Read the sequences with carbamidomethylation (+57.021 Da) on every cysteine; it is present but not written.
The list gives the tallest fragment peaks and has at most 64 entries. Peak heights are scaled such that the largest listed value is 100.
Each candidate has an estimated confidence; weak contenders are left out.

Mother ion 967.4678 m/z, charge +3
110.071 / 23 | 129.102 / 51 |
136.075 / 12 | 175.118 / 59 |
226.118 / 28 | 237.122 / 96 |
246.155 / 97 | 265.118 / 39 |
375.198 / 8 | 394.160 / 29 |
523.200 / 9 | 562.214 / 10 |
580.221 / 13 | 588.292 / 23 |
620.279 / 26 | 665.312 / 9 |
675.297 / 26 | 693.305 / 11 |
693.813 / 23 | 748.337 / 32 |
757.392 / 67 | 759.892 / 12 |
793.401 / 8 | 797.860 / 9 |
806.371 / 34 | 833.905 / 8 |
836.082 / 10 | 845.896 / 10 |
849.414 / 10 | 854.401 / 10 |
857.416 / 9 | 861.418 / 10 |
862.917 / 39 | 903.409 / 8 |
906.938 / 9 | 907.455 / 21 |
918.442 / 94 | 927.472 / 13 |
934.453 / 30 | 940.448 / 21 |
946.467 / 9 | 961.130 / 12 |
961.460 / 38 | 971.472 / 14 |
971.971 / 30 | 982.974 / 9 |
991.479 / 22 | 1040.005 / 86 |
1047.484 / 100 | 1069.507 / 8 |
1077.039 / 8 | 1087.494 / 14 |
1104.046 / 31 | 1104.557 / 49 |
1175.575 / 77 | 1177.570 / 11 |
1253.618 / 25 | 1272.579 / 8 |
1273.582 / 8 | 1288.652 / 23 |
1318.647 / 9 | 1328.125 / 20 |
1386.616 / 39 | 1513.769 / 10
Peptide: TYEEGLKHEANNPQLKEGLQNMEAR selected as M+1, probability 0.90
PTMs: none | Matched intensity: 85% | Cleavages seen: 20 of 24 | Protein match: Stress-induced-phosphoprotein 1 (STIP1, P31948) | Position in protein: 94-118 | Order not fixed by the main ion series: T1-Y2, A10-N11, P13-Q14, N21-M22
Marked peaks: 1047.484: y9, 246.155: y2, 237.122: a2, 918.442: y8, 1040.005: y18++, 1175.575: y10, 757.392: y13++, 175.118: y1, 1104.557: y19++ iso1, 265.118: b2, 862.917: b15++, 1386.616: b12, 961.460: precursor-NH3+++, 806.371: b14++, 748.337: y6, 1104.046: y19++, 971.971: y17++ iso1, 394.160: b3, 226.118: int. PQ, 675.297: b6-H2O, 620.279: y5, 1253.618: y22++, 588.292: y10++, 693.813: b12++, 110.071: imm(H), 1288.652: y11, 991.479: b17++, 940.448: b8-H2O, 971.472: y17++, 1087.494: b9, 580.221: b5, 961.130: precursor-H2O+++, 136.075: imm(Y), 693.305: b6, 854.401: b15-NH3++, 1513.769: y13, 861.418: y7, 562.214: b5-H2O, 836.082: y22+++, 523.200: b4, 665.312: a6, 982.974: b17-NH3++, 797.860: b14-NH3++, 375.198: y3, 1273.582: b11 iso1, 1272.579: b11

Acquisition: Sample origin: Homo sapiens. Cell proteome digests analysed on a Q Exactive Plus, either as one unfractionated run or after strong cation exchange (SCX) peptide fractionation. Conditions of this sample: method: strong cation exchange fractionation; extract: strong cation exchange peptide fraction; fraction: SCX fraction X. The digestion used trypsin. Fragment ions were generated by HCD.